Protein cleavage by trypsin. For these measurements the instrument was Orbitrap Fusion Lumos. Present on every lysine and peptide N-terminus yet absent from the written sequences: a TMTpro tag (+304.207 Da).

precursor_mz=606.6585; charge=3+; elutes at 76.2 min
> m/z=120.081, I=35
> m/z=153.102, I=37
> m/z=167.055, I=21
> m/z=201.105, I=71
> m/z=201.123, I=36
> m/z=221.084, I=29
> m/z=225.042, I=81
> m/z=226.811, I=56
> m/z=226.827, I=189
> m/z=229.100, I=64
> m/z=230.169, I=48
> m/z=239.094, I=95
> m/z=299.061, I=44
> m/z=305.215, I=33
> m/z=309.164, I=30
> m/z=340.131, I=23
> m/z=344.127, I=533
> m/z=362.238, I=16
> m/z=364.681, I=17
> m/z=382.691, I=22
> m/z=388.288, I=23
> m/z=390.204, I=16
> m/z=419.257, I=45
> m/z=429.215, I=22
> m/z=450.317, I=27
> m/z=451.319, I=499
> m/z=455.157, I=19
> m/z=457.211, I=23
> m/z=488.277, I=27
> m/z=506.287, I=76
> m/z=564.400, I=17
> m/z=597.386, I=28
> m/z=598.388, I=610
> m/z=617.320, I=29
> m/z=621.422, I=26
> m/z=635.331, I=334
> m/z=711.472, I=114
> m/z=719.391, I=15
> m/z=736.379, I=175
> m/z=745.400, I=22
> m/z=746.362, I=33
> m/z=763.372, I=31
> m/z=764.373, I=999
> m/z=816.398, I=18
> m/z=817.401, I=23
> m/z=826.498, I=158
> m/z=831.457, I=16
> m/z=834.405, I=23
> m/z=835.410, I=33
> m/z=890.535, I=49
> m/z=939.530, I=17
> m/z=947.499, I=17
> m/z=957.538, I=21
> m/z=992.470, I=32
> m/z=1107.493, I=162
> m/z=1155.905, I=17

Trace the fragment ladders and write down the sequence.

Charge 3+ and m/z 606.6585 put the neutral mass of the precursor at 1816.954 Da.

In the y series, reading runs from the C-terminus and begins at water plus a proton (19.018):
y1 451.319: +432.301 = K(+304.21)
y2 598.388: +147.069 = F
y3 711.472: +113.084 = L/I
y4 826.498: +115.026 = D
y5 957.538: +131.040 = M
Last y ion to whole peptide (MH+): 860.42 = a stretch of undetermined residues

b series, read from the N-terminus, starting from a proton (1.007):
b1 362.238: +361.231 = G with the terminal +304.21
b2 419.257: +57.019 = G
b3 506.287: +87.030 = S
b4 635.331: +129.044 = E
b5 764.373: +129.042 = E
b7 992.470: +228.097 = perhaps D + L/I, or E + V, or M + P, or N + N (order unknown)
b8 1107.493: +115.023 = D
Interval from the last b ion to the full peptide (MH+ less H2O): 692.46 = a stretch of undetermined residues

Joining the ladders at b 764.373 and y 957.538: 97.06 = P

The spectrum is assigned to GGSEEPMDLFK, calculated mass 1816.953 Da. The ladders do not distinguish L from I.

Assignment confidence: 0.99
Marked peaks: 120.081 = imm F, 201.105 = int. PM-CO, 229.100 = int. PM, 305.215 = intact tag, 344.127 = int. PMD, 362.238 = b1, 419.257 = b2, 451.319 = y1, 457.211 = int. PMDL, 488.277 = b3-H2O, 506.287 = b3, 598.388 = y2, 617.320 = b4-H2O, 635.331 = b4, 711.472 = y3, 736.379 = a5, 746.362 = b5-H2O, 764.373 = b5, 826.498 = y4, 939.530 = y5-H2O, 957.538 = y5, 992.470 = b7, 1107.493 = b8